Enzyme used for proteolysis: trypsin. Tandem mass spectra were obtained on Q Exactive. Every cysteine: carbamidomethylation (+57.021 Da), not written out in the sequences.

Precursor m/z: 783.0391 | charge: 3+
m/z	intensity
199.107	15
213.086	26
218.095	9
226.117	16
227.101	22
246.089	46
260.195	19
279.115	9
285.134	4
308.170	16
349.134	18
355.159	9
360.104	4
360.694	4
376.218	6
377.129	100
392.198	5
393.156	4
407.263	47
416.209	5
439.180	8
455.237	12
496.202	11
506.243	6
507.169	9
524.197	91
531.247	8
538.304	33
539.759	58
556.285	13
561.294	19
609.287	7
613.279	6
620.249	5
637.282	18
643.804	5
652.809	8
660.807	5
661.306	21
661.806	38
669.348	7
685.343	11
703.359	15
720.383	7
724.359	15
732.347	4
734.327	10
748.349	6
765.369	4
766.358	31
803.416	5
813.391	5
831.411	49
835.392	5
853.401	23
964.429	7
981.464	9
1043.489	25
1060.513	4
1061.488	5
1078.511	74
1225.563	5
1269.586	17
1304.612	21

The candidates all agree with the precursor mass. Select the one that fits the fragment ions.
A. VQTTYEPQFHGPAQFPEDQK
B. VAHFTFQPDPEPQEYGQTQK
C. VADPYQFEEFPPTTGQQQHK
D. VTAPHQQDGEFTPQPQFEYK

Selected: B, VAHFTFQPDPEPQEYGQTQK.

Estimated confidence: 0.99
Fragment annotation: [(376.218, "y3"), (561.294, "y5"), (724.359, "y6"), (853.401, "y7"), (981.464, "y8"), (1078.511, "y9"), (539.759, "y9(2+)"), (1304.612, "y11"), (652.809, "y11(2+)"), (308.170, "b3"), (455.237, "b4"), (556.285, "b5"), (703.359, "b6"), (831.411, "b7"), (416.209, "b7(2+)"), (1043.489, "b9"), (1269.586, "b11"), (835.392, "y7-H2O"), (964.429, "y8-NH3"), (1061.488, "y9-NH3"), (531.247, "y9-NH3(2+)"), (643.804, "y11-H2O(2+)"), (685.343, "b6-H2O"), (803.416, "a7"), (355.159, "int(EPQ)"), (439.180, "int(PDPE)")]